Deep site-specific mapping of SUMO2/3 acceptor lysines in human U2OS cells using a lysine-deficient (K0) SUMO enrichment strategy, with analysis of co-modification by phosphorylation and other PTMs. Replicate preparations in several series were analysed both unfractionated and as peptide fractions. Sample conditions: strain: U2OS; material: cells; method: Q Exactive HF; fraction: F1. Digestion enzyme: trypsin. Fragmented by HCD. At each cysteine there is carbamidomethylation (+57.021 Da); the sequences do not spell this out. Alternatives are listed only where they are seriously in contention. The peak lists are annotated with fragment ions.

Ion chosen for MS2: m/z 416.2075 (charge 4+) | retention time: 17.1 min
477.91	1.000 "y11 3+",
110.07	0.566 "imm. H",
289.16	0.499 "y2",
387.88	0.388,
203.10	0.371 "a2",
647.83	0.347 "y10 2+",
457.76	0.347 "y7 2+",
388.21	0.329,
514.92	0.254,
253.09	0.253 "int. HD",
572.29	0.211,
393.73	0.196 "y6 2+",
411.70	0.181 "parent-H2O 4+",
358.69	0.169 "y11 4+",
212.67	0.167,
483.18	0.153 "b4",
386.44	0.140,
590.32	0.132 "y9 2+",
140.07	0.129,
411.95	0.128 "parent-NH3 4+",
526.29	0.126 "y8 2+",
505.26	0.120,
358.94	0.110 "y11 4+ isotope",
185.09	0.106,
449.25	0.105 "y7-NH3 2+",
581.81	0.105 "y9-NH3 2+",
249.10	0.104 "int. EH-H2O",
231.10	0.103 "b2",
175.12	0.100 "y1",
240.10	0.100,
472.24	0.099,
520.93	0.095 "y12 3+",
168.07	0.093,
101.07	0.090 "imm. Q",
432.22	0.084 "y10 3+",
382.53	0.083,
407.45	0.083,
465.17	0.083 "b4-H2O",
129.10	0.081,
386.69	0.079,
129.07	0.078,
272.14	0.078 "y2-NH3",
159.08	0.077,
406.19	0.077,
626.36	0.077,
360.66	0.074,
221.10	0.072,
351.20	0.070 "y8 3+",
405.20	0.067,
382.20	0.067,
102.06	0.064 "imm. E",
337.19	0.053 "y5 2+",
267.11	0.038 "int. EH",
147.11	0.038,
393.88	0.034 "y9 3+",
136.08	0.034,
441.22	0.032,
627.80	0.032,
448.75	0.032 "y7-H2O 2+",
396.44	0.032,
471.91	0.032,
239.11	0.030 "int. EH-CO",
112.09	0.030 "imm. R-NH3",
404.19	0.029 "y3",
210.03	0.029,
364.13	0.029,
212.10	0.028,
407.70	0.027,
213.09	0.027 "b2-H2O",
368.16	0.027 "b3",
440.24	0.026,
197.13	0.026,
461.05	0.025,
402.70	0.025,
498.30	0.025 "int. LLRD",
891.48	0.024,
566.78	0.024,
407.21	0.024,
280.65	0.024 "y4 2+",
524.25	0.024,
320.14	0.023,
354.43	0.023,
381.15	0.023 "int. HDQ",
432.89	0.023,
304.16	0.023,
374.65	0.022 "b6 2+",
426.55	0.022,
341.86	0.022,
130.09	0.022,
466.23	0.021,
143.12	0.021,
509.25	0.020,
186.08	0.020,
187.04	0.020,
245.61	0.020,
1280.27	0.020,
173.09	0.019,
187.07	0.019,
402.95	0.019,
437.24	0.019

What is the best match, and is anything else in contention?
TEHDQHQLLRDNR
Confidence: 0.99